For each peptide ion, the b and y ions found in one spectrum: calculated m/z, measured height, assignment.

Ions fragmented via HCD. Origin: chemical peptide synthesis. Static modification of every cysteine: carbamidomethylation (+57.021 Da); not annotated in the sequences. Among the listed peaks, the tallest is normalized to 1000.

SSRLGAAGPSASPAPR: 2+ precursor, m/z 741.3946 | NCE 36
175.071 170 b(2)
175.119 341 y(1)
272.172 250 y(2)
331.172 477 b(3)
440.262 273 y(4)
527.294 239 y(5)
598.331 91 y(6)
643.352 159 b(7)
654.363 57 y(14)^2
700.374 216 b(8)
782.416 477 y(8)
839.437 886 y(9)
884.458 68 b(10)
910.474 682 y(10)
955.496 159 b(11)
981.511 330 y(11)
1038.533 1000 y(12)
1042.528 636 b(12)
1151.617 670 y(13)
1210.617 511 b(14)
1307.670 68 b(15)

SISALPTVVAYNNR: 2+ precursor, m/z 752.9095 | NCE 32
201.123 110 b(2)
288.155 50 b(3)
359.193 100 b(4)
403.205 10 y(3)
472.277 20 b(5)
517.275 50 y(9)^2
566.268 30 y(4)
637.305 70 y(5)
736.374 100 y(6)
835.442 50 y(7)
936.490 50 y(8)
1033.542 1000 y(9)
1146.627 60 y(10)
1217.664 20 y(11)
1304.696 50 y(12)

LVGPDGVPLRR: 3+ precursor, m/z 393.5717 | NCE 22
213.160 70 b(2)
349.227 60 y(6)^2
406.741 20 y(7)^2
455.267 50 y(8)^2
483.778 1000 y(9)^2
533.312 170 y(10)^2

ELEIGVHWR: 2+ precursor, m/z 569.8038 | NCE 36
175.119 310 y(1)
243.134 290 b(2)
327.677 80 y(5)^2
361.198 230 y(2)
372.177 110 b(3)
384.219 90 y(6)^2
448.741 30 y(7)^2
498.257 330 y(3)
597.326 80 y(4)
654.347 1000 y(5)
767.431 500 y(6)
896.474 450 y(7)

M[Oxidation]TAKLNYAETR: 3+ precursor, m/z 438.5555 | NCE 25
175.119 130 y(1)
203.108 30 y(3)^2
238.627 80 y(4)^2
249.090 90 b(2)
276.167 500 y(2)
320.127 20 b(3)
320.158 110 y(5)^2
338.178 30 b(6)^2
377.180 80 y(6)^2
405.209 1000 y(3)
419.710 40 b(7)^2
433.722 570 y(7)^2
448.222 20 b(4)
476.246 840 y(4)
497.769 790 y(8)^2
533.288 750 y(9)^2
561.307 30 b(5)
570.274 10 b(10)^2
583.812 240 y(10)^2
639.310 210 y(5)
675.349 70 b(6)
753.353 140 y(6)
838.413 30 b(7)
866.437 130 y(7)

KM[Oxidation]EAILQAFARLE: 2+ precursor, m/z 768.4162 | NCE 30
276.138 300 b(2)
405.180 100 b(3)
417.246 200 y(3)
476.217 200 b(4)
488.283 200 y(4)
589.301 400 b(5)
635.351 300 y(5)
638.348 300 b(11)^2
694.890 300 b(12)^2
702.385 200 b(6)
704.369 100 y(12)^2
706.388 600 y(6)
834.447 700 y(7)
947.531 1000 y(8)
1060.615 400 y(9)
1131.652 300 y(10)
1260.695 500 y(11)
1407.730 100 y(12)

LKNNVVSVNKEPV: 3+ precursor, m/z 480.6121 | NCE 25
118.086 30 y(1)
215.139 430 y(2)
242.186 50 b(2)
285.174 400 b(5)^2
334.708 140 b(6)^2
343.198 90 y(6)^2
344.182 40 y(3)
356.229 20 b(3)
378.224 90 b(7)^2
386.714 90 y(7)^2
427.758 10 b(8)^2
436.248 60 y(8)^2
470.272 180 b(4)
472.277 90 y(4)
548.827 20 b(10)^2
569.341 1000 b(5)
586.320 450 y(5)
613.349 410 b(11)^2
661.875 60 b(12)^2
663.872 30 y(12)^2
668.409 160 b(6)
685.388 140 y(6)
755.441 120 b(7)
772.420 790 y(7)
854.509 20 b(8)
871.488 120 y(8)

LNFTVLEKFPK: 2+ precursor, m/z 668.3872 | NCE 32
147.113 80 y(1)
228.134 1000 b(2)
244.166 550 y(2)
375.203 170 b(3)
391.234 250 y(3)
430.766 50 y(7)^2
476.250 80 b(4)
481.289 60 y(8)^2
519.329 180 y(4)
554.824 290 y(9)^2
575.319 50 b(5)
611.845 220 y(10)^2
648.372 190 y(5)
688.403 20 b(6)
761.456 440 y(6)
817.445 20 b(7)
860.524 320 y(7)
945.540 10 b(8)
961.572 400 y(8)
1092.609 70 b(9)
1108.640 260 y(9)
1222.683 50 y(10)

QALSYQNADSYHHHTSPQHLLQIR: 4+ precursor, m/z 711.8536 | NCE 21
200.103 250 b(2)
718.691 500 y(18)^3
761.377 750 y(19)^3
815.732 500 y(20)^3
844.742 1000 y(21)^3
882.437 1000 y(22)^3